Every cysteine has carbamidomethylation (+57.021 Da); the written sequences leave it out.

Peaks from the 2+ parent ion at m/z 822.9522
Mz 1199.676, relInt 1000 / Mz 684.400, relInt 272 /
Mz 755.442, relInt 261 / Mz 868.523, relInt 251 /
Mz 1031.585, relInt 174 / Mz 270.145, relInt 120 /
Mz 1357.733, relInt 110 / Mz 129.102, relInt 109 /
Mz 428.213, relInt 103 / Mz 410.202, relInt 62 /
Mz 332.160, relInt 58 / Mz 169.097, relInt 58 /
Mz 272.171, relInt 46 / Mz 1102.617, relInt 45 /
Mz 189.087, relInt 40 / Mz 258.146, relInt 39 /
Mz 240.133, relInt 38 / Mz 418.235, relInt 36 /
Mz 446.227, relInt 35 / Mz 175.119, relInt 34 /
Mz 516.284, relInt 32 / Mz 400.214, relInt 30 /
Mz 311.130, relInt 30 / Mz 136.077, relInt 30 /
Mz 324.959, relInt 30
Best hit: STVGTPAYIAPEVLAR
Confidence: 0.99
PTMs: none | Elemental formula: C74H121N19O23 | Monoisotopic mass: 1643.8883 Da | Precursor mass error: +1.0 ppm | Explained intensity: 89% | Cleavages seen: 9 of 15 | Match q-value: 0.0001 | Order not fixed by the main ion series: S1-T2, G4-T5, P11-A15
Peak assignments:
y1 +R	175.119
y6	684.400
y7 +A	755.442
y8 +I	868.523
y9 +Y	1031.585
y10 +A	1102.617
y11 +P	1199.676
y13 +GT	1357.733
b2 +ST	189.087
b5 +VGT	446.227
b3-H2O	270.145
b5-H2O	428.213
internal PA	169.097
internal TVG-H2O	240.133
internal TVG	258.146
internal PAY	332.160
internal PAYIA	516.284
imm(Y)	136.077

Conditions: Cleaved with trypsin. Data were collected on Q Exactive.